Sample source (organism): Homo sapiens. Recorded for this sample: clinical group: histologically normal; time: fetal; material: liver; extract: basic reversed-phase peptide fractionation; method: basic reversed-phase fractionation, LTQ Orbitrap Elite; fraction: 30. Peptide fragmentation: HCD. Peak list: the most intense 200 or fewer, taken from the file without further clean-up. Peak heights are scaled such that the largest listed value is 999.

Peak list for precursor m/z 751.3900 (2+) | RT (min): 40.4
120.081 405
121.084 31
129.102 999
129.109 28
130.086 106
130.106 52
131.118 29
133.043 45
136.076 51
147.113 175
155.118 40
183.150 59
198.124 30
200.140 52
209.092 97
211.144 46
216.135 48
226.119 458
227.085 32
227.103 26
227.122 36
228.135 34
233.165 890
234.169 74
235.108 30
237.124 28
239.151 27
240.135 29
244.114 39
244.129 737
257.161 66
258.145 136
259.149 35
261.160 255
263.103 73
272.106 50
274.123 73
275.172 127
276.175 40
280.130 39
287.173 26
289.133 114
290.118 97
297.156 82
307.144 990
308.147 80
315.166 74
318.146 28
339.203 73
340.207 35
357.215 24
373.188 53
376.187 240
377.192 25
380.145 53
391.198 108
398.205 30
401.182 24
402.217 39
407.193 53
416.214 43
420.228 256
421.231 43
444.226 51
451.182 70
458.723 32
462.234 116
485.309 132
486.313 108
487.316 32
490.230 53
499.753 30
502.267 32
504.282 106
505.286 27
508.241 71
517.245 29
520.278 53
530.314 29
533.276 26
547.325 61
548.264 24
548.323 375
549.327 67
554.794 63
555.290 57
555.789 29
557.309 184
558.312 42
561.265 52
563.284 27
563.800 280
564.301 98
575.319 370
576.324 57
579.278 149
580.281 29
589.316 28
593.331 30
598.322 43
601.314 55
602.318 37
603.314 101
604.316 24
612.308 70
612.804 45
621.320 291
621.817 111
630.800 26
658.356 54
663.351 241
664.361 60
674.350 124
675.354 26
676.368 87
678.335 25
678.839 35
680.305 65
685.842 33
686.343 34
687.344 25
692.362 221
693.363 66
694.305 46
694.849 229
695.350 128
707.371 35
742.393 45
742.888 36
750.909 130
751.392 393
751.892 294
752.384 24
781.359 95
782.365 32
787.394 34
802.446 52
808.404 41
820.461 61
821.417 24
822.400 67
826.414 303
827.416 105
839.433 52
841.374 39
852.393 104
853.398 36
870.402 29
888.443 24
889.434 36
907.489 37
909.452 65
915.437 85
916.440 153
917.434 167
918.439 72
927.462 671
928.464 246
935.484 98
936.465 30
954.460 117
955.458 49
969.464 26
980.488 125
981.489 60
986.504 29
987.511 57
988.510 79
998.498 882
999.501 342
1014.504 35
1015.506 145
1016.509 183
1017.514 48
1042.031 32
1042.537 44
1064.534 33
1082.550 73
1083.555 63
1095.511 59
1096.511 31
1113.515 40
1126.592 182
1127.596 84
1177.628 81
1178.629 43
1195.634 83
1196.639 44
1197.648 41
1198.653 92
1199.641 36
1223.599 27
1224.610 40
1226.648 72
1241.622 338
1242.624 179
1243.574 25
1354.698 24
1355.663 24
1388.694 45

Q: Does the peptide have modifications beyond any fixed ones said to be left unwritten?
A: Yes, the following: carbamidomethylation on C11.

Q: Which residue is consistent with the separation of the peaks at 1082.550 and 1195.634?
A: The spacing of 113.084 matches leucine or isoleucine (L/I), whose residue mass is 113.084.

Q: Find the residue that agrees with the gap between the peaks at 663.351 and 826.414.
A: They sit 163.063 apart, and that matches tyrosine (Y) (residue mass 163.063).

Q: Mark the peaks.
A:
129.102  y1-18
307.144  y2
233.165  a2
998.498  y8
244.129  internal DK
927.462  y7
120.081  imm F
751.392  precursor^2+
548.323  y4
575.319  b5
999.501  y8 isotope
1241.622  y10
826.414  y6
751.892  precursor^2+ isotope
621.320  y10^2+
563.800  y9^2+
420.228  y3
261.160  b2
928.464  y7 isotope
663.351  y5
376.187  b3
694.849  y11^2+
557.309  b5-18
1126.592  y9
1242.624  y10 isotope
147.113  y1
695.350  y11^2+ isotope
980.488  y8-18
954.460  b8
462.234  internal FDKA
289.133  y2-18
621.817  y10^2+ isotope
391.198  internal FDK
504.282  b4
130.086  y1-17
827.416  y6 isotope
564.301  y9^2+ isotope
290.118  y2-17
676.368  b6
1127.596  y9 isotope
1195.634  b10
1177.628  b10-18
308.147  y2 isotope
315.166  internal DKA
234.169  a2 isotope
1082.550  b9
274.123  internal LC[+57.0215]
263.103  internal FD
508.241  internal TYDK
451.182  internal ATYD
612.308  y10-18^2+
549.327  y4 isotope
822.400  b7-17
909.452  y7-18
1083.555  b9 isotope
554.794  y9-18^2+
547.325  a5
981.489  y8-18 isotope
576.324  b5 isotope
658.356  b6-18
380.145  internal TYD
407.193  internal YDK
520.278  internal YDKL
200.140  internal KA
130.106  y1-18 isotope
839.433  b7
136.076  imm Y
955.458  b8 isotope
216.135  internal DK-28
133.043  imm C(cam)
1388.694  y11
1196.639  b10 isotope
598.322  b10^2+
1178.629  b10-18 isotope
416.214  internal DKAT
421.231  y3 isotope
558.312  b5-18 isotope
1197.648  b10 2nd isotope
808.404  y6-18
1224.610  y10-18 isotope
402.217  y3-18
678.839  b11^2+ isotope
686.343  y11-18^2+ isotope
685.842  y11-18^2+
1064.534  b9-18
121.084  imm F isotope
499.753  y8^2+
235.108  internal FD-28
517.245  internal DKLC[+57.0215]
530.314  y4-18
589.316  b10-18^2+
505.286  b4 isotope
1223.599  y10-18
678.335  b11^2+
377.192  b3 isotope
357.215  internal DKL
821.417  b7-18
1355.663  b11

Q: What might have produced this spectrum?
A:
1. LFDKATYDKLC[+57.0215]K | near certain